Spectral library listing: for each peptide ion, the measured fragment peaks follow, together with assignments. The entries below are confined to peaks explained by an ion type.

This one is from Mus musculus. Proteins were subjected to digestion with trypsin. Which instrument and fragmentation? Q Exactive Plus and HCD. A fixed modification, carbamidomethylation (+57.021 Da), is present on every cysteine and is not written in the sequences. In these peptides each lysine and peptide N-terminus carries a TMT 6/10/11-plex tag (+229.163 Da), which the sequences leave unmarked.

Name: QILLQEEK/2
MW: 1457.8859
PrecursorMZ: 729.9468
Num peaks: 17
101.071 5 immonium Q
230.169 100 whole tag
330.232 17 a1
358.227 46 b1
376.274 27 y1
443.316 9 a2
471.311 30 b2
505.316 10 y2
584.394 25 b3
634.357 9 y3
697.477 11 b4
762.416 12 y4
825.535 9 b5
875.501 14 y5
954.578 5 b6
988.582 11 y6
1101.666 7 y7
ID confidence: very high, 99%